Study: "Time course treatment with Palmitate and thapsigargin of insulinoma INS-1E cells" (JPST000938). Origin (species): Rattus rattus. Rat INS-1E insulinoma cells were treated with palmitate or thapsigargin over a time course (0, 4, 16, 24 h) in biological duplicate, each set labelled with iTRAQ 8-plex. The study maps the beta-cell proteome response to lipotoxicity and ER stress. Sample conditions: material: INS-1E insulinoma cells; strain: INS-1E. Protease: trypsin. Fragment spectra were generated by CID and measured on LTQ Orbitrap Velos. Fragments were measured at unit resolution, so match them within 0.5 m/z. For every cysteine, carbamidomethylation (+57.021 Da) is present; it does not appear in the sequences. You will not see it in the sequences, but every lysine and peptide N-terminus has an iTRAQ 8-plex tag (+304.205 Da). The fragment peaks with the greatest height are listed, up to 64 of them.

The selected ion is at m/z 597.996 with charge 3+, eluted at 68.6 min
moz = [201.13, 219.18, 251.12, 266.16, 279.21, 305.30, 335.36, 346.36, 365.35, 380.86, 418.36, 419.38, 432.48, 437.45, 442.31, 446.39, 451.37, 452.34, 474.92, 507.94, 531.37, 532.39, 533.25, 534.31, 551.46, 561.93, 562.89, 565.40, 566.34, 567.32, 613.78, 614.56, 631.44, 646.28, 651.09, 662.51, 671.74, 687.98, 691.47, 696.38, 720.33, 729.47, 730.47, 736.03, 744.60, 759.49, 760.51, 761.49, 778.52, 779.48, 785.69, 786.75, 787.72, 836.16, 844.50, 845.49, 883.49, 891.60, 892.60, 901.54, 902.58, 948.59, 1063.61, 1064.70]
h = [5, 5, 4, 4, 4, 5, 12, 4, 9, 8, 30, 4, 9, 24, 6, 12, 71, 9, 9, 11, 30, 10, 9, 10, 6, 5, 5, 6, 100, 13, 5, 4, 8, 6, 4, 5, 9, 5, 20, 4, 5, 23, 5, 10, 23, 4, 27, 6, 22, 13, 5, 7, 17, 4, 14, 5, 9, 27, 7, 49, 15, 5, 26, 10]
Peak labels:
  451.37 y1 +K
  566.34 y2 +D
  729.47 y3 +Y
  365.35 y3++
  844.50 y4 +D
  901.54 y5 +G
  507.94 y6++ +I
  551.46 y7++ +S
  631.44 y8++ +C
  687.98 y9++ +L
  418.36 b1 +L
  531.37 b2 +L
  691.47 b3 +C
  778.52 b4 +S
  891.60 b5 +I
  446.39 b5++
  948.59 b6 +G
  474.92 b6++
  1063.61 b7 +D
  671.74 b9++ +YD
  883.49 y5-H2O
  442.31 y5-H2O++
  760.51 b4-H2O
  437.45 b5-H2O++
  662.51 b9-H2O++
  419.38 b1 isotope
  452.34 y1 isotope
  567.32 y2 isotope
  730.47 y3 isotope
  761.49 b4-H2O isotope
  779.48 b4 isotope
  845.49 y4 isotope
  892.60 b5 isotope
  902.58 y5 isotope
  1064.70 b7 isotope
Assignment: LLCSIGDYDK
Match probability: 99%
Alternative assignments: none in contention
Modifications: only the fixed ones; Elemental formula: C65[13C]14H130N18[15N]2O24S; Calculated monoisotopic mass: 1790.9698 Da; Stretches of unproven order: none